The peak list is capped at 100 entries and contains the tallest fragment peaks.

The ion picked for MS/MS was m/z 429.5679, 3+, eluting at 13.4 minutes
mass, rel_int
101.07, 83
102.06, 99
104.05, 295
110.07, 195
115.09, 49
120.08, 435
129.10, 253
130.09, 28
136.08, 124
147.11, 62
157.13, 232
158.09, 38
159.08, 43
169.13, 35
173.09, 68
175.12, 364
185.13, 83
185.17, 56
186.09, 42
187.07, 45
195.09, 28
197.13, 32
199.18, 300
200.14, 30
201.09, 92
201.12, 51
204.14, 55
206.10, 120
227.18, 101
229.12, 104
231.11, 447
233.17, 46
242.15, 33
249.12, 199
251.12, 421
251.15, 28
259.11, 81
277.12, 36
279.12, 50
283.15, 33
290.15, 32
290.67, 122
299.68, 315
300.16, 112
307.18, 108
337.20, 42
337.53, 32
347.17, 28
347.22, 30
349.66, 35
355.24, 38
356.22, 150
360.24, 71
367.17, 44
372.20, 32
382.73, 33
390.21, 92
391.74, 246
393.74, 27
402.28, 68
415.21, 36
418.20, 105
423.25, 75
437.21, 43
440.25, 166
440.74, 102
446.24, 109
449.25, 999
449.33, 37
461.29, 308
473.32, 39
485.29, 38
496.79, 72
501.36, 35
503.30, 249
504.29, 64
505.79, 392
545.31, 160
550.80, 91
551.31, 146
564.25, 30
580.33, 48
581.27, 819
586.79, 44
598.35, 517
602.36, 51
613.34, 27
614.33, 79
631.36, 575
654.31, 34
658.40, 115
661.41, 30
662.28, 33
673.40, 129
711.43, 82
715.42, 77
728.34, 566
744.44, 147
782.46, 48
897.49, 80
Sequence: EFIDAIHTGKR
Estimated confidence: almost certain, 99%
Other candidates: none close
Modified residues: none
Calculated mass: 1285.6779 Da
Explained intensity: 40%
Bonds covered: 8 of 10
Source protein: Flagellar Assembly Protein A N-terminal region domain-containing protein (DEACI_0234, A0A8S0WHV0)
Species: Acididesulfobacillus acetoxydans
Neutral mass: 1285.682 Da
Assigned peaks: a1 (102.06) | Imm-H (110.07) | Imm-F (120.08) | y1-NH3 (158.09) | y1 (175.12) | a2 (249.12) | b2-H2O (259.11) | b2 (277.12) | y5-H2O++ (290.67) | y5++ (299.68) | internal-IDA (300.16) | y9+++ (337.53) | y6-H2O++ (347.22) | y6++ (356.22) | y3 (360.24) | b3-H2O (372.20) | y7-H2O++ (382.73) | y7++ (391.74) | internal-DAIH (437.21) | y8-H2O++ (440.25) | y8-NH3++ (440.74) | y8++ (449.25) | y4 (461.29) | y9-H2O++ (496.79) | y9++ (505.79) | y5-H2O (580.33) | y5 (598.35) | y6 (711.43) | y8 (897.49)

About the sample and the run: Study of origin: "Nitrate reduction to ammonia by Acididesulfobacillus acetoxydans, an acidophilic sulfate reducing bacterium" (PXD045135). This sample is of Acididesulfobacillus acetoxydans origin. The sample: strain: DSM 29876; material: cells; medium: anoxic basal medium with glycerol and yeast extract; time: mid-exponential phase; treatment: nitrate as electron acceptor (20 mM nitrate). Peptides were produced with trypsin as the protease. Peptides were fragmented with HCD and the spectra were recorded on Orbitrap Exploris 480.